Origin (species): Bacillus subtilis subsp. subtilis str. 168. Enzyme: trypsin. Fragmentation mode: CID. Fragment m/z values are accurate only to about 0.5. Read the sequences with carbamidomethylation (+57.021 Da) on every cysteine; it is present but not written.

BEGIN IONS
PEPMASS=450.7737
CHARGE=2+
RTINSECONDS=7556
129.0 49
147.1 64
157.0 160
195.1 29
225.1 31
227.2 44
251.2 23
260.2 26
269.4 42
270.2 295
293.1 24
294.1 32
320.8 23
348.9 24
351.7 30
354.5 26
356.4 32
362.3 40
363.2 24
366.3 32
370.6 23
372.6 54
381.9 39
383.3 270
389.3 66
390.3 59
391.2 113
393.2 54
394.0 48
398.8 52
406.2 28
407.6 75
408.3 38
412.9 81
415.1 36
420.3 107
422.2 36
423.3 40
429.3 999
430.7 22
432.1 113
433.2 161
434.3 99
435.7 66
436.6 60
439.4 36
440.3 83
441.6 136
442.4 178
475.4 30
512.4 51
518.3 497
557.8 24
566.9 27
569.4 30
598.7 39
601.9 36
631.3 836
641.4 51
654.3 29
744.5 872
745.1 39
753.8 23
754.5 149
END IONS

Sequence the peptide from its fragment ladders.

In neutral form, the 2+ precursor at m/z 450.7737 has a mass of 899.533 Da.

Starting from water plus a proton (19.018), the y series reads from the C-terminus:
y1 147.1: +128.1 = K/Q
y2 260.2: +113.1 = L/I
y3 389.3: +129.1 = E
y4 518.3: +129.0 = E
y5 631.3: +113.0 = L/I
y6 744.5: +113.2 = L/I
Last y -> MH+ (whole peptide): 156.0 = possibly R, or G + V

Start at 1.007 (a proton) and follow the b series from the N-terminus:
b? 157.0: +156.0 = possibly R, or G + V
b? 270.2: +113.2 = L/I
b? 383.3: +113.1 = L/I
b? 512.4: +129.1 = E
b? 641.4: +129.0 = E
b? 754.5: +113.1 = L/I
Gap from the last b ion to MH+ - H2O: 128.0 = K/Q

So far the sequence reads [156.0]LLEEL(K/Q), with masses in place of the unread parts. L stands for leucine or isoleucine, which have the same mass.

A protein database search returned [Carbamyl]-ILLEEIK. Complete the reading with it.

Gap 156.0 -> [Carbamyl]-I (156.090)
The whole peptide comes to 899.533 Da, against 899.533 measured.

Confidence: 0.85
Peak assignments: y1 = 147.1; y2 = 260.2; y3 = 389.3; y4 = 518.3; y5 = 631.3; y6 = 744.5; b1 = 157.0; b2 = 270.2; b3 = 383.3; b4 = 512.4; b5 = 641.4; b6 = 754.5; p-H2O++ = 441.6